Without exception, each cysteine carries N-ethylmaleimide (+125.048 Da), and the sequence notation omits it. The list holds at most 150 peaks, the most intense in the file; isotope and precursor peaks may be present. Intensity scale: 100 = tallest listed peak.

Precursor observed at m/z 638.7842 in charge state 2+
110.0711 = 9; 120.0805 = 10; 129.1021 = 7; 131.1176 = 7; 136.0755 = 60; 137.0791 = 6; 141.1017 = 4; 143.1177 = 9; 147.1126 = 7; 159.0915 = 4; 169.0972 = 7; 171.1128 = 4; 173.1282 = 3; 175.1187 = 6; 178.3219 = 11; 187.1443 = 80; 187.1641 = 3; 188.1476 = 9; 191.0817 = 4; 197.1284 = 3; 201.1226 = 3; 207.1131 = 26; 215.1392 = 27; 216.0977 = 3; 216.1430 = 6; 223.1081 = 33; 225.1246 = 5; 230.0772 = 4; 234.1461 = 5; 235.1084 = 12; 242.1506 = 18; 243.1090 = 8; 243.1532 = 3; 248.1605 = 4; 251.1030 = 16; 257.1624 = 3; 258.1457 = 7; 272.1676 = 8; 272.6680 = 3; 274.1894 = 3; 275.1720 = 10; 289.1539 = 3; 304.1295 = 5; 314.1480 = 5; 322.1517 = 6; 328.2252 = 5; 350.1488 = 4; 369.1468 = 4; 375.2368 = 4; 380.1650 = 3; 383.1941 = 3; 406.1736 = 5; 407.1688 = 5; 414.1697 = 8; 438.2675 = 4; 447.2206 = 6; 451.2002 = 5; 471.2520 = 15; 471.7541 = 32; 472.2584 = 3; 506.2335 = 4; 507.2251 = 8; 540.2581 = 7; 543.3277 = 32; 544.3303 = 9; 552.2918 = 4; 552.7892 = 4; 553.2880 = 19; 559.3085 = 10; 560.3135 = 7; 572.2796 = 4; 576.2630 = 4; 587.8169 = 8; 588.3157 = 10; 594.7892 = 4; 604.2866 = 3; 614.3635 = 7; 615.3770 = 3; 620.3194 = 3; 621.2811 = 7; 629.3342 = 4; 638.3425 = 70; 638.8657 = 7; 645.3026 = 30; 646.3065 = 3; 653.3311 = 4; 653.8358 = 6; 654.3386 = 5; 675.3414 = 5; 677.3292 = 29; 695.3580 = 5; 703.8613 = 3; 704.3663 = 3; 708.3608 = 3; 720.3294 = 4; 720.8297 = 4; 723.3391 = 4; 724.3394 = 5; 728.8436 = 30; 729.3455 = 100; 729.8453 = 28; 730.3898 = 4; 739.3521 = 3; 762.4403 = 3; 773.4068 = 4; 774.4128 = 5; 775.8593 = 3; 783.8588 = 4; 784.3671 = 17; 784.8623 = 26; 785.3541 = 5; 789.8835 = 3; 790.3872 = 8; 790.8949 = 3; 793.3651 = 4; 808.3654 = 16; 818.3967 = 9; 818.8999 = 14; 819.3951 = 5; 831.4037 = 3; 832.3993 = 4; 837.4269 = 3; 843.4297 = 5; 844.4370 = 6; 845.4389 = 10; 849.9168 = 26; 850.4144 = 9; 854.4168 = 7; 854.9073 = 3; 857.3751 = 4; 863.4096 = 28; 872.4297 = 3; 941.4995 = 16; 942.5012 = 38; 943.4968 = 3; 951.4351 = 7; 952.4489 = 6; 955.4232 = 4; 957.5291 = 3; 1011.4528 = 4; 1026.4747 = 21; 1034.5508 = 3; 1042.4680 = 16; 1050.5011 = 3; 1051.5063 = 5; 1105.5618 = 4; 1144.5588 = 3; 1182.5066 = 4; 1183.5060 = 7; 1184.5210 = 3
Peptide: SYYWGITYHS
Confidence: 80%
Annotation:
ion	m/z
y2	243.1090
y3	406.1736
y4	507.2251
y6	677.3292
y7	863.4096
y8	1026.4747
b2	251.1030
b3	414.1697
a2	223.1081
immonium H	110.0711
immonium Y	136.0755
immonium W	159.0915
immonium Y isotope	137.0791

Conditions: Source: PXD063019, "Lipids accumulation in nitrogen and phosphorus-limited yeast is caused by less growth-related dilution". The study covers Yarrowia lipolytica and Rhodotorula toruloides. The sample: strain: IFO0880; material: cells; method: label-free data-dependent acquisition, Orbitrap Fusion Lumos. Cleaved with trypsin. Fragmentation | HCD.